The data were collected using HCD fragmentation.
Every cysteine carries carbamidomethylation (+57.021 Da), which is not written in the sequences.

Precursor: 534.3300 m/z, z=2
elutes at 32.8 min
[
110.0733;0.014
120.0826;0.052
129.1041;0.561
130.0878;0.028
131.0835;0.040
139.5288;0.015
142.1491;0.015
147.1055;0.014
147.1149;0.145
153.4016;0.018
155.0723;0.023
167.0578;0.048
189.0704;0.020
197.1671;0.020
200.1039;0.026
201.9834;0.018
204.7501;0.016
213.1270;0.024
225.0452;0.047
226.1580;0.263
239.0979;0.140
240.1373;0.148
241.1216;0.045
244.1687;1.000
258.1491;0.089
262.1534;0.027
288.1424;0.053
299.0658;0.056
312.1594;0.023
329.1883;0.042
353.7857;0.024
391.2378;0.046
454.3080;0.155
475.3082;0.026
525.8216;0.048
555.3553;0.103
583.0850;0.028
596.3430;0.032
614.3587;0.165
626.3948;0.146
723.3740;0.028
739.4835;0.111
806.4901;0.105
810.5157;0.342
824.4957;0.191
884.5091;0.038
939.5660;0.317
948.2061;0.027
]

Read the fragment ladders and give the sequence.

Precursor m/z 534.3300, charge 2+, neutral mass 1066.645 Da.

y ions read from the C-terminal end; the starting point is water plus a proton (19.018):
y1 147.1149: +128.0971 = K
y2 244.1687: +97.0538 = P
y4 454.3080: +210.1393 = a gap that fits L/I + P (order open)
y5 555.3553: +101.0473 = T
y6 626.3948: +71.0395 = A
y7 739.4835: +113.0887 = L/I
y8 810.5157: +71.0322 = A
y9 939.5660: +129.0503 = E
The last y ion falls 128.09 short of MH+, which corresponds to K

b series | from N-terminus | start H+ (1.007):
b2 258.1491: +257.1418 = a gap that fits E + K, or R + T (order open)
b3 329.1883: +71.0392 = A
b(n) 614.3587: +285.1704 = unidentified residues
b(n) 824.4957: +210.1370 = a gap that fits L/I + P (order open)
Step from the last b ion to MH+ less water: 225.15 = a gap that fits K + P (order open)

These steps get as far as KEALAT(210.1370 Da)PK, leaving the gaps open. I and L are not distinguished.

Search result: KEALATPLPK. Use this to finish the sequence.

PL accounts for the 210.1370 gap (calc. 210.137).
Calculated mass 1066.639 Da; observed 1066.645 Da.

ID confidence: confident, 99%
Peak annotations: y1-H2O 129.1041; y1-NH3 130.0878; y1 147.1149; y2-H2O 226.1580; b2-H2O 240.1373; b2-NH3 241.1216; y2 244.1687; b2 258.1491; b3-NH3 312.1594; b3 329.1883; y4 454.3080; prec-NH3²⁺ 525.8216; y5 555.3553; b6-H2O 596.3430; b6 614.3587; y6 626.3948; y7 739.4835; b8-H2O 806.4901; y8 810.5157; b8 824.4957; y9 939.5660